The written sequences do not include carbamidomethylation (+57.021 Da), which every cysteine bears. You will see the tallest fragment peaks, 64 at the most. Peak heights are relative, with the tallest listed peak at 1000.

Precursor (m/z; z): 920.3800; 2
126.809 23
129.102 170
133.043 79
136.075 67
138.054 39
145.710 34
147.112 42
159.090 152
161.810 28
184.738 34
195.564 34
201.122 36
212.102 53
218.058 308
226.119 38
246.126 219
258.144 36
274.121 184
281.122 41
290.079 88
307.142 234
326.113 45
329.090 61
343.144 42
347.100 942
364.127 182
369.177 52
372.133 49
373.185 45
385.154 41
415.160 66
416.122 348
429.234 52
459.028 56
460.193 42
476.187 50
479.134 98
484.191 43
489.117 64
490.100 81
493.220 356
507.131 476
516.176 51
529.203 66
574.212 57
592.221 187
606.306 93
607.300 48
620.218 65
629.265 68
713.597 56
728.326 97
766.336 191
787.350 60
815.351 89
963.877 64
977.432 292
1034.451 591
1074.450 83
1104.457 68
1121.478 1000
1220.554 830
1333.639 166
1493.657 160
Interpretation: CGECIVSGPNCLWCK, probability 0.90
Formula: C75H118N22O24S4
Monoisotopic mass: 1838.7572 Da
Precursor error: -6.4 ppm
Share of listed intensity explained: 76%
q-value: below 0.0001
From protein: Integrin beta (MEDL_40100, A0A8S3T154)
Residues: 149-163
Precursor neutral mass: 1838.745 Da
Assignments: 129.102: y1-H2O, 133.043: a1, 147.112: y1, 159.090: immonium W, 212.102: internal PN, 218.058: b2, 246.126: internal CI-CO, 274.121: internal CI, 290.079: internal EC, 307.142: y2, 329.090: b3-H2O, 347.100: b3, 372.133: internal PNC, 476.187: y3-NH3, 479.134: a4, 489.117: b4-H2O, 493.220: y3, 507.131: b4, 592.221: a5, 606.306: y4, 620.218: b5, 766.336: y5, 977.432: y7, 1034.451: y8, 1104.457: y9-NH3, 1121.478: y9, 1220.554: y10, 1333.639: y11, 1493.657: y12

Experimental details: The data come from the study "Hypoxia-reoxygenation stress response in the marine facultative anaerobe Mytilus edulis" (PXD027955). Material from Mytilus edulis was analysed. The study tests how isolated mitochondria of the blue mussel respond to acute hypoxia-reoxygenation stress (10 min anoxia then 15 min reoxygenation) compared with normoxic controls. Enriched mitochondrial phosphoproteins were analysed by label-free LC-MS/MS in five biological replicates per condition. Sample conditions: material: digestive gland mitochondria; extract: phosphoprotein enrichment; treatment: hypoxia-reoxygenation (10 min anoxia, 15 min reoxygenation). The digestion used trypsin. Recorded on Q Exactive.